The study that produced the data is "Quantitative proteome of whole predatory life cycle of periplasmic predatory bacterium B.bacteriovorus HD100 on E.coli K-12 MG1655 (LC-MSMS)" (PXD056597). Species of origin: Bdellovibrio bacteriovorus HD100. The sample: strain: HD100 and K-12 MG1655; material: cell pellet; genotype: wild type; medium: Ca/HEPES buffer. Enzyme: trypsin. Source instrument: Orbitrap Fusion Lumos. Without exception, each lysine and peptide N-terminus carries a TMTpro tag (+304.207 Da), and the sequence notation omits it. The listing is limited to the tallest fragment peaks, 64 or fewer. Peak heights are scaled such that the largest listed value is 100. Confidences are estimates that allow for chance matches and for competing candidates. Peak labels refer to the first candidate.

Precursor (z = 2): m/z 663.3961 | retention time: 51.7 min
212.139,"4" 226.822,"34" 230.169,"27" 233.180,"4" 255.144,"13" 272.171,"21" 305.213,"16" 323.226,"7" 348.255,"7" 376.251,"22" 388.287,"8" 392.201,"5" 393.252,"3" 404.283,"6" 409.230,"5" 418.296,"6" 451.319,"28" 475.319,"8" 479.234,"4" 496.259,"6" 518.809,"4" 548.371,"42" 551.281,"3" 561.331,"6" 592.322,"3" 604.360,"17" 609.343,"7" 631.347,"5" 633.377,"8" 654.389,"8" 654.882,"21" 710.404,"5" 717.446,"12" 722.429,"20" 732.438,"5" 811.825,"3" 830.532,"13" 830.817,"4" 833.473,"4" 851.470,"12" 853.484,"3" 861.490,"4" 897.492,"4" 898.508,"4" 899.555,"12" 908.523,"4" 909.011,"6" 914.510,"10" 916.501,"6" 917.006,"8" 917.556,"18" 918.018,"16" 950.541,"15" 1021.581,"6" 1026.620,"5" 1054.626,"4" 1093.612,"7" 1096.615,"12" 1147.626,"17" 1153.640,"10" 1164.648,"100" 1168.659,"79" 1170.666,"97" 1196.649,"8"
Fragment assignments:
y2-NH3 255.144
y2 272.171
intact tag 305.213
a1 348.255
b1 376.251
y3-NH3 392.201
y3 409.230
b2 475.319
y4-NH3 479.234
y4 496.259
b7-H2O++ 518.809
y5-NH3 592.322
b3 604.360
y5 609.343
parent-H2O++ 654.389
parent-NH3++ 654.882
b4 717.446
y6 722.429
b5 830.532
y7 851.470
b6-H2O 899.555
b6 917.556
y8 950.541
a7 1026.620
b7 1054.626
Plausible peptides: {"AVEILSHPR": 0.99}
Mods: only the fixed ones; Chemical formula: C53[13C]7H101N15[15N]2O16; Calculated monoisotopic mass: 1324.7788 Da; Precursor error: -0.8 ppm; Explained intensity: 31%; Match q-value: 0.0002; Protein's organism: Bdellovibrio bacteriovorus; Measured neutral mass: 1324.778 Da; Stretches of unproven order: P8-R9